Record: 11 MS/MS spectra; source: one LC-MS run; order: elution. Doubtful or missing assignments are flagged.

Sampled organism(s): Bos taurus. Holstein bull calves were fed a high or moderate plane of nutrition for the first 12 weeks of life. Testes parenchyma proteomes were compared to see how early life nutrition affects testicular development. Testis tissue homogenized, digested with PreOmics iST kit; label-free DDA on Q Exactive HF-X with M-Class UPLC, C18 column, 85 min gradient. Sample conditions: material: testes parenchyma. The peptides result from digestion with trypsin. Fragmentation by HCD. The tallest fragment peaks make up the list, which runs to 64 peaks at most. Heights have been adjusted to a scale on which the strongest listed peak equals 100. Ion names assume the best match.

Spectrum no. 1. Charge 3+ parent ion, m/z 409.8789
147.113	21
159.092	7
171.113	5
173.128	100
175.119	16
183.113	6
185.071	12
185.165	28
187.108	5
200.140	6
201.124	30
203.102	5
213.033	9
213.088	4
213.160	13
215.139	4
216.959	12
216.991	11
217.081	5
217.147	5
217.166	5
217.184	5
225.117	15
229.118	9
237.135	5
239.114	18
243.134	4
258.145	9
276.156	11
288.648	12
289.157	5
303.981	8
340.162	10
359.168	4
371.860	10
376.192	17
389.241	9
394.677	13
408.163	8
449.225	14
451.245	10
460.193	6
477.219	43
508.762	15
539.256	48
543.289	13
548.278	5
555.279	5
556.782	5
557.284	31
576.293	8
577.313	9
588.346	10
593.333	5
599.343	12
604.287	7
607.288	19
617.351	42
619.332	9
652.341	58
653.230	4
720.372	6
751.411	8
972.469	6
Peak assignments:
175.119,y1
289.157,y2
376.192,y3
539.256,y4
652.341,y5
751.411,y6
340.162,b3
477.219,b4
239.114,b4(2+)
576.293,b5
288.648,b5(2+)
359.168,y3-NH3
556.782,y9-H2O(2+)
460.193,b4-NH3
449.225,a4
Best match: PQNHVLYSNR (high)

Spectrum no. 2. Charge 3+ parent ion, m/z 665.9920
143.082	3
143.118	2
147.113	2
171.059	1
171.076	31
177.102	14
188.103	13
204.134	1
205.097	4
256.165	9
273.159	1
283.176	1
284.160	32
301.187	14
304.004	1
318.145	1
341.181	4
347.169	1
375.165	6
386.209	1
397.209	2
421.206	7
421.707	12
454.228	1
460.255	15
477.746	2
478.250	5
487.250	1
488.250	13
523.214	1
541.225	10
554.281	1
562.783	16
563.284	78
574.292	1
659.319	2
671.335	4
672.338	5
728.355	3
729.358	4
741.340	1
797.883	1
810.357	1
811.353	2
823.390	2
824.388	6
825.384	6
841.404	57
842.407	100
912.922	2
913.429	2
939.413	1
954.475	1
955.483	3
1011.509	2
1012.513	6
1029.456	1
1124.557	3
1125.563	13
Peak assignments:
147.113,y1
825.384,y6
741.340,y12(2+)
797.883,y13(2+)
912.922,y15(2+)
143.118,a2
913.429,y15(2+) isotope
Best match: AVTELGRQDAEYWNSQK selected as M+1 (medium)

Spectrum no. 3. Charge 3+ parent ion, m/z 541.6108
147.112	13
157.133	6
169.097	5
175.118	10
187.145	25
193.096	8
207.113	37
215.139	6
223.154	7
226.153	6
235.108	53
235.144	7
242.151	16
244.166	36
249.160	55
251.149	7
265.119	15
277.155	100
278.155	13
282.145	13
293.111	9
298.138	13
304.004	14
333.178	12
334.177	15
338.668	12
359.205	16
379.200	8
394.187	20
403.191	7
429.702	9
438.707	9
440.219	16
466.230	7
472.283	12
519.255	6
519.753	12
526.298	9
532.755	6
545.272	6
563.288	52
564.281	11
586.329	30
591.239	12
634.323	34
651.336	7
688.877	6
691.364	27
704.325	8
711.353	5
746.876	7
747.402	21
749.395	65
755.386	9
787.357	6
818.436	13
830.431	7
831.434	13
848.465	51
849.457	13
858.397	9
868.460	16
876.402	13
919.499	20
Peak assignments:
147.112,y1
278.155,y2
379.200,y3
466.230,y4
563.288,y5
282.145,y5(2+)
634.323,y6
747.402,y7
818.436,y8
919.499,y9
591.239,b4
704.325,b5
403.191,b6(2+)
876.402,b7
438.707,b7(2+)
545.272,y5-H2O
787.357,b6-H2O
394.187,b6-H2O(2+)
858.397,b7-H2O
429.702,b7-H2O(2+)
Best match: M(+15.99)QK(+58.01)EITALAPSTMK (medium)

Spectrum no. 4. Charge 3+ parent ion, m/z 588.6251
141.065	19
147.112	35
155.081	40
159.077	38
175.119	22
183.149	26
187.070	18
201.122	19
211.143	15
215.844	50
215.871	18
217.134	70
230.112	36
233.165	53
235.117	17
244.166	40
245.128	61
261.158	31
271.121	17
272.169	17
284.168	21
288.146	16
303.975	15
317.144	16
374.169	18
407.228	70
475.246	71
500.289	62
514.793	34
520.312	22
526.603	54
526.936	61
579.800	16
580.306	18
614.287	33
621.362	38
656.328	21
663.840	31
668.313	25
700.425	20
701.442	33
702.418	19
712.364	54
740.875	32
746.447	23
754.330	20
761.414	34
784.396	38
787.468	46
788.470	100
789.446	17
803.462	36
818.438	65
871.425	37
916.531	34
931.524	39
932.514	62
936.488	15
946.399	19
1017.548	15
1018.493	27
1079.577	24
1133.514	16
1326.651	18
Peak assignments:
147.112,y1
407.228,y3
520.312,y4
663.840,y12(2+)
712.364,y13(2+)
740.875,y14(2+)
526.603,y15(3+)
187.070,b2
159.077,a2
526.936,y15(3+) isotope
Best match: GEPGPPDAN(+0.98)GTLHLPYK (medium)

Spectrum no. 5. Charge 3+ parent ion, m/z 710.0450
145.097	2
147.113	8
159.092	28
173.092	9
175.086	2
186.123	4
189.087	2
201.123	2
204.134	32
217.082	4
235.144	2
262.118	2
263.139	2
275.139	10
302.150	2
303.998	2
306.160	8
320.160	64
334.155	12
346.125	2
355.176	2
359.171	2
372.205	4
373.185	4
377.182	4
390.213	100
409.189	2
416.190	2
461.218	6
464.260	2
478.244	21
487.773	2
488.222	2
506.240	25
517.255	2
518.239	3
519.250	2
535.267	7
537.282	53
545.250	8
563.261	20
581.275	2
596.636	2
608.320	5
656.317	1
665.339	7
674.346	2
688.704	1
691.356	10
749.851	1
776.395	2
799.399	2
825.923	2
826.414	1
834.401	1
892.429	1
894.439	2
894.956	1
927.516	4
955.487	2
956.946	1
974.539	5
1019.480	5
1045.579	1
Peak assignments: no ion series assigned
Best match: not identified

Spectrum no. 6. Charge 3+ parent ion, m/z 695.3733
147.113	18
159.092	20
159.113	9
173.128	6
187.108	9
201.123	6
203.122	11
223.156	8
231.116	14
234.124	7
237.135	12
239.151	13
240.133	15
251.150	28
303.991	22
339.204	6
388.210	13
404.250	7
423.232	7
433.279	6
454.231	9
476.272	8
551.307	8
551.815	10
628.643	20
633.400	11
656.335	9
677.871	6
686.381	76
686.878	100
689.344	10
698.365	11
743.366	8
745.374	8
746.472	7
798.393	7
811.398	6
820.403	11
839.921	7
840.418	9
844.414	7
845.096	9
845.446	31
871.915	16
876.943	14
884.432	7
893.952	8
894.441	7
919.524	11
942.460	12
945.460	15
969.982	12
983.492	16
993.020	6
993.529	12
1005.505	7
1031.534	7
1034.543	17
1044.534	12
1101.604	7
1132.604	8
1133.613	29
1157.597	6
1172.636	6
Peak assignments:
147.113,y1
433.279,y3
633.400,y5
746.472,y6
1101.604,y9
551.307,y9(2+)
1172.636,y10
993.020,y17(2+)
187.108,b2
983.492,b9
884.432,y15-NH3(2+)
894.441,b8-H2O
159.113,a2
993.529,y17(2+) isotope
Best match: VSLDVNHFAPEELTVK(+57.02)TK (low)

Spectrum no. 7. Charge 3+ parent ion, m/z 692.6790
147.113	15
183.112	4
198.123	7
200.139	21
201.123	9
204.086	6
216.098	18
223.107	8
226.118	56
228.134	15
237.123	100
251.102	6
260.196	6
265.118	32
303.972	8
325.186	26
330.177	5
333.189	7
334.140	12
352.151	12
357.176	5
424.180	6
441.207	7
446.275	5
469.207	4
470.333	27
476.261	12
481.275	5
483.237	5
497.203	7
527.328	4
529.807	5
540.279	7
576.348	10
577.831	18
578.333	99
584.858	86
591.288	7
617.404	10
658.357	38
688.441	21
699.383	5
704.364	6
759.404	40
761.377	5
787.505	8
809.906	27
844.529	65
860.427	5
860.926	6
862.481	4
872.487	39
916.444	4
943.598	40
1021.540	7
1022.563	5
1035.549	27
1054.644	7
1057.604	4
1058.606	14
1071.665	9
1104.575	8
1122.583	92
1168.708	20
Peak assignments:
476.261,y4
591.288,y5
704.364,y6
1021.540,y9
761.377,y13(2+)
809.906,y14(2+)
860.427,y15(2+)
228.134,b2
357.176,b3
916.444,y16-NH3(2+)
200.139,a2
860.926,y15(2+) isotope
Best match: NLETPPC(+57.02)KN(+0.98)GFLLDGFPR (fairly high)

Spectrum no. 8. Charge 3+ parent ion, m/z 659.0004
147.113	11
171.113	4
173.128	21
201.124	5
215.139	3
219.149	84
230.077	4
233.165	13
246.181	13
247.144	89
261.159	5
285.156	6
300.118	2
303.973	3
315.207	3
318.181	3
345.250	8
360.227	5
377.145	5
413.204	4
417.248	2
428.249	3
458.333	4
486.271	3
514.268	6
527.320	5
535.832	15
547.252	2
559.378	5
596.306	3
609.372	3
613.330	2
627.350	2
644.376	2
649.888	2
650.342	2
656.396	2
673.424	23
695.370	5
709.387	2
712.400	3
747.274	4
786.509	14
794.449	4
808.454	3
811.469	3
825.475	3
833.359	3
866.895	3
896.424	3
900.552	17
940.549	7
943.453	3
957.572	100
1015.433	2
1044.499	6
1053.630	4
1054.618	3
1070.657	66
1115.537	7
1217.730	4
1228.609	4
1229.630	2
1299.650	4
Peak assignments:
147.113,y1
514.268,y4
943.453,y8
1044.499,y9
1115.537,y10
1228.609,y11
1299.650,y12
201.124,b2
173.128,a2
Best match: TVDNFVALATGEK(+58.01)GFGYK (very low)

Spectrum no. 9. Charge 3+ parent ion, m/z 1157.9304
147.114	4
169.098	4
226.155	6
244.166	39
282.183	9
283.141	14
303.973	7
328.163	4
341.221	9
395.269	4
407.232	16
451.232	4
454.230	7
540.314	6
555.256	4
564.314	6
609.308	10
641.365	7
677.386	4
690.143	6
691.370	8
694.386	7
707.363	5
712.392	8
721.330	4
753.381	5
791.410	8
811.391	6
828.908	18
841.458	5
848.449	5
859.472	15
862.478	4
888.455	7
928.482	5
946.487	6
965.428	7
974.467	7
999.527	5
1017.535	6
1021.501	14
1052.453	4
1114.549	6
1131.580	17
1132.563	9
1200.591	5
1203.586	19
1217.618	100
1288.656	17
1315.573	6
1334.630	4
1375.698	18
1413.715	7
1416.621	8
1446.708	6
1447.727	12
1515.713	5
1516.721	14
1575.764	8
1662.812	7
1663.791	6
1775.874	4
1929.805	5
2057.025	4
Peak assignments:
147.114,y1
244.166,y2
407.232,y3
691.370,y6
1021.501,y9
1217.618,y11
609.308,y11(2+)
1288.656,y12
1375.698,y13
1446.708,y14
1575.764,y15
1662.812,y16
1775.874,y17
888.455,y17(2+)
2057.025,y20
341.221,b3
540.314,b5
641.365,b6
712.392,b7
859.472,b8
946.487,b9
1017.535,b10
1131.580,b11
1413.715,b14
226.155,y2-H2O
1200.591,y11-NH3
694.386,b7-H2O
841.458,b8-H2O
928.482,b9-H2O
999.527,b10-H2O
1114.549,b11-NH3
169.098,internal PA
282.183,internal PAI
283.141,internal ANP
328.163,internal QAQ
395.269,internal PAIL
451.232,internal PANPA
564.314,internal PANPAI
Best match: VIQAQTAFSANPANPAILSEASAPVSQDGNLYPK selected as M+2 (high)

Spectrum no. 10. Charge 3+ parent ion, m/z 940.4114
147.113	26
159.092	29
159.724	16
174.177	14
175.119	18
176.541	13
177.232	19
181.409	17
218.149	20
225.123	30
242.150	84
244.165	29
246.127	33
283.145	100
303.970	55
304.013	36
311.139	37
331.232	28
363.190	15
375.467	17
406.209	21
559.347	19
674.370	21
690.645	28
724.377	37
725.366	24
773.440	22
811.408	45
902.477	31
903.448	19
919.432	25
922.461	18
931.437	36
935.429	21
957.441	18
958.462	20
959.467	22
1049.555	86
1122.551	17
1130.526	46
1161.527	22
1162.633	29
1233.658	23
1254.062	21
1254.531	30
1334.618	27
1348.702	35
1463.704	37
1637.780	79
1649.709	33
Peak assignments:
175.119,y1
724.377,y6
811.408,y7
406.209,y7(2+)
958.462,y8
1130.526,y10
1334.618,y12
1649.709,y14
1254.062,y22(2+)
311.139,b2
283.145,a2
159.092,W immonium
959.467,y8 isotope
Best match: FYEEEENGGIWEGFGDFSPTDVHR selected as M+2 (fairly high)

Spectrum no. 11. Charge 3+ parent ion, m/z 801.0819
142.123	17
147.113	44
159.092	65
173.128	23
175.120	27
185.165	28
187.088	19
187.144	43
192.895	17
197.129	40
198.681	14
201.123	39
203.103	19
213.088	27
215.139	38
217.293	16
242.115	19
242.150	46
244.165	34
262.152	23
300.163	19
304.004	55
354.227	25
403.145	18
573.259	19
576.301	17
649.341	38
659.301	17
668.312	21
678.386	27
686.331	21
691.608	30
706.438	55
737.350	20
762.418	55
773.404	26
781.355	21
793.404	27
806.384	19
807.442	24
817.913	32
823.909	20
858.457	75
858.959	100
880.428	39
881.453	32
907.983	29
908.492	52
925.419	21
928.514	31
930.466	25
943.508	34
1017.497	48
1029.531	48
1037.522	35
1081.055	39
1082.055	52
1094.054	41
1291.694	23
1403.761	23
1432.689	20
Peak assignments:
175.120,y1
678.386,y6
1017.497,y9
773.404,y15(2+)
858.457,y17(2+)
907.983,y18(2+)
943.508,y19(2+)
1029.531,y21(2+)
1094.054,y22(2+)
215.139,b2
686.331,b7
793.404,y16-NH3(2+)
197.129,b2-H2O
187.144,a2
242.150,internal GIA
403.145,internal TEGD
858.959,y17(2+) isotope
908.492,y18(2+) isotope
Best match: ITEGDAVIGIASSGLHSN(+0.98)GFSLVR (fairly high)